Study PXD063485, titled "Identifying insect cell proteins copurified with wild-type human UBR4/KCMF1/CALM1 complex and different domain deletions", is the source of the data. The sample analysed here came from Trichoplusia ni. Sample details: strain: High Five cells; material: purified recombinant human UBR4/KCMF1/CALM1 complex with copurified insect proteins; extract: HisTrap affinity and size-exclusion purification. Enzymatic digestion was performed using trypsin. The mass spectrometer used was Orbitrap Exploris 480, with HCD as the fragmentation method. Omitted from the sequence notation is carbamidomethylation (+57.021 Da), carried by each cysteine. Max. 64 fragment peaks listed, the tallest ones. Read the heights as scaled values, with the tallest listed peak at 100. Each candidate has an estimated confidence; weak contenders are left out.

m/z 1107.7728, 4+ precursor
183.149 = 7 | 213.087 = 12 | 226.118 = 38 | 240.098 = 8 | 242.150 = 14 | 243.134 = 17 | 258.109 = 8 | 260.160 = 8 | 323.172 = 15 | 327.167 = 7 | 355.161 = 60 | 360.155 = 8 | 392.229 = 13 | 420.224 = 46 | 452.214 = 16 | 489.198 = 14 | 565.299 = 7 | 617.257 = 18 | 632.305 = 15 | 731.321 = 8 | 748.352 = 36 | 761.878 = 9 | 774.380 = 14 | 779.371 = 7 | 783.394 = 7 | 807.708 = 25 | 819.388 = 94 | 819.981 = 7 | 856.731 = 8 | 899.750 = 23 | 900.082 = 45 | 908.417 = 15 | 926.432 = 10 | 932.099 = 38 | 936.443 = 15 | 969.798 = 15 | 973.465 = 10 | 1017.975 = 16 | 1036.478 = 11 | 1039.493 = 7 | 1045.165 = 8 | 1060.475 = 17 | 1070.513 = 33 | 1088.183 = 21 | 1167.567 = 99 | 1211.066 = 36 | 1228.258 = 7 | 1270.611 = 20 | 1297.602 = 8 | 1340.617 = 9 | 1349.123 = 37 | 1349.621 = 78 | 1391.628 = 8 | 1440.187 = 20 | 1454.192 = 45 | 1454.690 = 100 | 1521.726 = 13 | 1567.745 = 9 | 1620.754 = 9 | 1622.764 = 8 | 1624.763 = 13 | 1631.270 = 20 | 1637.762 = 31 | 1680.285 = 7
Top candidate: DAYDRPLATPRHEDPHYTLGDFEPLPQEPPPQPDFEQL (confidence 90%)
Bond coverage: 14 of 37 | Source protein: Uncharacterized protein LOC113493124 (LOC113493124, A0A7E5VEQ8) | Protein positions: 1149-1186
Assigned peaks: 213.087 (DP internal) | 226.118 (PQ internal) | 240.098 (QE-H2O internal) | 242.150 (y2-H2O) | 243.134 (y2-NH3) | 258.109 (QE internal) | 260.160 (y2) | 323.172 (PPQ internal) | 355.161 (PQE internal) | 360.155 (PDF internal) | 420.224 (PPPQ internal) | 452.214 (PQEP internal) | 489.198 (DFEP internal) | 565.299 (PLPQE internal) | 617.257 (PDFEQ internal) | 632.305 (PPPQPD internal) | 731.321 (y6-NH3) | 748.352 (y6) | 761.878 (b13++) | 807.708 (b21+++) | 819.388 (b14++) | 856.731 (b22+++) | 899.750 (b23+++) | 900.082 (b23+++ isotope) | 932.099 (b24+++) | 936.443 (b16++) | 969.798 (b25+++) | 973.465 (y8) | 1017.975 (b17++) | 1070.513 (y9) | 1167.567 (y10) | 1211.066 (b21++) | 1340.617 (b23-NH3++) | 1349.123 (b23++) | 1349.621 (b23++ isotope) | 1454.192 (b25++) | 1454.690 (b25++ isotope) | 1521.726 (y13) | 1620.754 (b14-NH3) | 1622.764 (b28-NH3++) | 1631.270 (b28++) | 1637.762 (b14)